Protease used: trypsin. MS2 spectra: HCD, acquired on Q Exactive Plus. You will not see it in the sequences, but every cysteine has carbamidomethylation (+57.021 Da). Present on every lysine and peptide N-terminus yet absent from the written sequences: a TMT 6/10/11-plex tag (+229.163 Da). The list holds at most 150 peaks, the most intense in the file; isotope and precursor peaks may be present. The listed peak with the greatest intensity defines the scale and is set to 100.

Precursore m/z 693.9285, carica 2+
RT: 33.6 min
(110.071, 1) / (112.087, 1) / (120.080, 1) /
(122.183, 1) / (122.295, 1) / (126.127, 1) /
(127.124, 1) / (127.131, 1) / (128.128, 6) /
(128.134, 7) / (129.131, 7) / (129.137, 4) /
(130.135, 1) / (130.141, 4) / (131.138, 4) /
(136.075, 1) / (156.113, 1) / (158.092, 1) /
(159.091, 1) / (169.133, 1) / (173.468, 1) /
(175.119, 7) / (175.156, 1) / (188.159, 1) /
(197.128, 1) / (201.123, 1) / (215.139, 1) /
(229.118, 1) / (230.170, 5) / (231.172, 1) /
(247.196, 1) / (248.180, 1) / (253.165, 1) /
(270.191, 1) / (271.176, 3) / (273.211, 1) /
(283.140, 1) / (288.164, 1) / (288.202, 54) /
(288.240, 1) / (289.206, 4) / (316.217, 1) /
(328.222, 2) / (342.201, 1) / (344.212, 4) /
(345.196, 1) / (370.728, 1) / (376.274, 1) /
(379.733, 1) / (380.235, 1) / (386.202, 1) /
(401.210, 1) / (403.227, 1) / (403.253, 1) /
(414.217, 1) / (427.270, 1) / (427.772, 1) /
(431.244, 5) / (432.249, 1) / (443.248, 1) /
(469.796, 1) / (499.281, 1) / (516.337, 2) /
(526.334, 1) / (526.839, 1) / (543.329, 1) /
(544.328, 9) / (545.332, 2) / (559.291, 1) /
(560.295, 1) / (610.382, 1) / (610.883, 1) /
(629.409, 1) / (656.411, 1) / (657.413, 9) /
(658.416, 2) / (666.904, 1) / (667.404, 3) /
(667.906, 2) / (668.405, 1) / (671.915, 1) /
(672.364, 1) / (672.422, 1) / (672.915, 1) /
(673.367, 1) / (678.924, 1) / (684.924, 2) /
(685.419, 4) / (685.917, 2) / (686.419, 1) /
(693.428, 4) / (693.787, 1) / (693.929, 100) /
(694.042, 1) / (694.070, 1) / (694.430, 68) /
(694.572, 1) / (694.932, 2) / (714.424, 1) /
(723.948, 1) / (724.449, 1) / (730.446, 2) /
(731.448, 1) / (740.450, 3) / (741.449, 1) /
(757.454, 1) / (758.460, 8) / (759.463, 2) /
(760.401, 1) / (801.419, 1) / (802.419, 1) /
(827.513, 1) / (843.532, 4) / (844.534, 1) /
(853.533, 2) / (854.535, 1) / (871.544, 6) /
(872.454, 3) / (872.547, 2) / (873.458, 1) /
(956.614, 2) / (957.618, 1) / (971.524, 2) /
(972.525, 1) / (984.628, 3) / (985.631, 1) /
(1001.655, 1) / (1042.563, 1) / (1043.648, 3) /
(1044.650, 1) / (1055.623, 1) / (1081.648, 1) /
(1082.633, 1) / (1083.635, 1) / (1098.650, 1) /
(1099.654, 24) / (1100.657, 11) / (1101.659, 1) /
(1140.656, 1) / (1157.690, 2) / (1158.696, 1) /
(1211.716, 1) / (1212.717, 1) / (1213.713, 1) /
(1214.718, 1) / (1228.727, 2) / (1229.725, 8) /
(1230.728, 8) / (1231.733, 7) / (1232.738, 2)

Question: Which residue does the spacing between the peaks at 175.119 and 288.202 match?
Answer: The match is leucine or isoleucine (L/I): gap 113.083, residue mass 113.084.

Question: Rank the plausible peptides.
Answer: NSIITLLDLR
How sure: very strong

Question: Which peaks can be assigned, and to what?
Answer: 175.119 is y1 +R; 288.202 is y2 +L; 403.227 is y3 +D; 730.446 is y6 +TLL; 843.532 is y7 +I; 956.614 is y8 +I; 1043.648 is y9 +S; 344.212 is b1 +N; 431.244 is b2 +S; 544.328 is b3 +I; 657.413 is b4 +I; 758.460 is b5 +T; 871.544 is b6 +L; 984.628 is b7 +L; 1099.654 is b8 +D; 158.092 is y1-NH3; 270.191 is y2-H2O; 271.176 is y2-NH3; 386.202 is y3-NH3; 499.281 is y4-NH3; 414.217 is b2-NH3; 740.450 is b5-H2O; 853.533 is b6-H2O; 1081.648 is b8-H2O; 1082.633 is b8-NH3; 316.217 is a1; 403.253 is a2; 516.337 is a3; 684.924 is precursor-H2O 2+; 685.419 is precursor-NH3 2+; 693.929 is precursor 2+; 197.128 is int(IT-H2O); 201.123 is int(SI); 215.139 is int(IT); 229.118 is int(LD); 328.222 is int(IIT); 342.201 is int(LLD); 443.248 is int(TLLD); 112.087 is imm R-NH3; 230.170 is tag ion; 126.127 is reporter; 127.124 is reporter; 127.131 is reporter; 128.128 is reporter; 128.134 is reporter; 129.131 is reporter; 129.137 is reporter; 130.135 is reporter; 130.141 is reporter; 131.138 is reporter; 231.172 is tag ion M+1; 289.206 is y2 M+1; 432.249 is b2 M+1; 545.332 is b3 M+1; 658.416 is b4 M+1; 685.917 is precursor-NH3 2+ M+1; 686.419 is precursor-NH3 2+ M+2; 694.430 is precursor 2+ M+1; 694.932 is precursor 2+ M+2; 731.448 is y6 M+1; 741.449 is b5-H2O M+1; 759.463 is b5 M+1; 844.534 is y7 M+1; 854.535 is b6-H2O M+1; 872.547 is b6 M+1; 957.618 is y8 M+1; 985.631 is b7 M+1; 1044.650 is y9 M+1; 1083.635 is b8-NH3 M+1; 1100.657 is b8 M+1; 1101.659 is b8 M+2

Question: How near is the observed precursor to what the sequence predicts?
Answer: Taking 693.9295 as the calculated m/z, the error equals -1.5 ppm.